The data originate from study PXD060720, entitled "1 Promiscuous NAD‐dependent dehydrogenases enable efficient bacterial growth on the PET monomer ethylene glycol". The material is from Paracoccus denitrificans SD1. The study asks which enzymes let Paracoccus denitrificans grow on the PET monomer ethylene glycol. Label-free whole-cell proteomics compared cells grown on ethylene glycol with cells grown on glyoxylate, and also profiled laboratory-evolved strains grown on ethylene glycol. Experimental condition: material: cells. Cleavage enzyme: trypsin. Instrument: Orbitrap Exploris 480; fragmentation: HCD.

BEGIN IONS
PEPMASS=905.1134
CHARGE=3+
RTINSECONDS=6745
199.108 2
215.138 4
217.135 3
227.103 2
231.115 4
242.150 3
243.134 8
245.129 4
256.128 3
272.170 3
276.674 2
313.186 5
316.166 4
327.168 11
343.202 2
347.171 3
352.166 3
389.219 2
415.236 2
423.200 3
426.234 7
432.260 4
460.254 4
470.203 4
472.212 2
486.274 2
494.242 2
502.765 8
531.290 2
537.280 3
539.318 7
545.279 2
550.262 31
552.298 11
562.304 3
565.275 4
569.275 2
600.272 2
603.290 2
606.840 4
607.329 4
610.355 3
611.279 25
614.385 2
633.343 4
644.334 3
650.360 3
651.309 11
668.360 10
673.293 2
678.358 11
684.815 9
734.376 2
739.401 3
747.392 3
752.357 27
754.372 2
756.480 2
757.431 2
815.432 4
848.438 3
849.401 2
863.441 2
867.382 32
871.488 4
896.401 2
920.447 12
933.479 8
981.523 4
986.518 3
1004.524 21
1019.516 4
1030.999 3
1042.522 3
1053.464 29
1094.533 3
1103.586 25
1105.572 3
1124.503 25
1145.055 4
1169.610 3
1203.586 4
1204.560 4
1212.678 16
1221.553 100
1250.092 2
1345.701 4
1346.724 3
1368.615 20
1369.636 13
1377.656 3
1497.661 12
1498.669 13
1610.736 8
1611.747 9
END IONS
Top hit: AALGFFAPSAAVLEFPAWDTTPYDR [almost certain]
Theoretical neutral mass: 2712.3224 Da; Precursor error: -1.5 ppm; Intensity explained: 71%; Source protein: Transcription-repair-coupling factor (mfd, A1B8N3); Taxon: Paracoccus denitrificans; Precursor neutral mass: 2712.318 Da
Peak assignments:
199.11,int. TP
215.14,int. LE-CO
217.14,int. FP-CO
242.15,int. ALG
243.13,int. LE
245.13,int. FP
256.13,int. APS
313.19,b4
316.17,int. FAP
327.17,int. APSA
352.17,int. GFF
389.22,int. ALGF
423.20,int. GFFA
426.23,int. PSAAV
432.26,a5
460.25,b5
470.20,int. PAWD
539.32,int. PSAAVL
550.26,y4
607.33,b6
611.28,y10++
650.36,a7
651.31,y5
678.36,b7
684.82,y11++
752.36,y6
867.38,y7
933.48,b10
986.52,b11-H2O
1004.52,b11
1053.46,y8
1103.59,b12
1124.50,y9
1221.55,y10
1345.70,b14
1368.62,y11
1497.66,y12
1498.67,y12 M+1
1610.74,y13
1611.75,y13 M+1